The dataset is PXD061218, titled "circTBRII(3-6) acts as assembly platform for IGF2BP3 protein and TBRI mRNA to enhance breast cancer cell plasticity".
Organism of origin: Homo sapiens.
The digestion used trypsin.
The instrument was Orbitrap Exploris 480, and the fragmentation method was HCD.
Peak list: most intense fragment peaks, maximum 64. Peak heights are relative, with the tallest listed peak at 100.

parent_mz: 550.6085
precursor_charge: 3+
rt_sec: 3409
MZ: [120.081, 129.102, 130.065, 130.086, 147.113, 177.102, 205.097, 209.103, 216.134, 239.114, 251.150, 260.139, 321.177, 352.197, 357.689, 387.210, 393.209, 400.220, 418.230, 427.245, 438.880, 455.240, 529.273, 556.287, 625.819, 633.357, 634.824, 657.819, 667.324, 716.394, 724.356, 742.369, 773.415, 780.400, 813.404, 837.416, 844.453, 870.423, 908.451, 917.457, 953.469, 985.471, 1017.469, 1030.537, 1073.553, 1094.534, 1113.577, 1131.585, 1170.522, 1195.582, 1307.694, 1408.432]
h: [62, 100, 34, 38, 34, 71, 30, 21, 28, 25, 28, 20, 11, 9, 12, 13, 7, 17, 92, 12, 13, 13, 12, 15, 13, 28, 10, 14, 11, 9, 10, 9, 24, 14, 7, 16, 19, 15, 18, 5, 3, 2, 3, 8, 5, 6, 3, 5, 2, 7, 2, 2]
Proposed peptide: GFLHTWAGM[+15.9949]SKPSSK (confidence 99%)
PTMs: oxidation on M9
Theoretical neutral mass: 1648.8032 Da
Precursor mass error: +0.3 ppm
Matched intensity: 82%
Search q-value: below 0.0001
Precursor neutral mass: 1648.804 Da
Order not shown by the fragments: G1-F2, L3-H4, S10-K11
Peak labels:
147.113 → y1
321.177 → y3
418.230 → y4
633.357 → y6
780.400 → y7
837.416 → y8
908.451 → y9
1094.534 → y10
1195.582 → y11
205.097 → b2
455.240 → b4
556.287 → b5
742.369 → b6
813.404 → b7
870.423 → b8
1017.469 → b9
129.102 → y1-18
130.086 → y1-17
216.134 → y2-18
400.220 → y4-18
716.394 → y7-64
773.415 → y8-64
844.453 → y9-64
1030.537 → y10-64
1131.585 → y11-64
657.819 → y12-18^2
724.356 → b6-18
953.469 → b9-64
177.102 → a2
427.245 → a4
529.273 → parent-64^3
239.114 → int(HT)
251.150 → int(LH)
352.197 → int(LHT)
120.081 → immonium F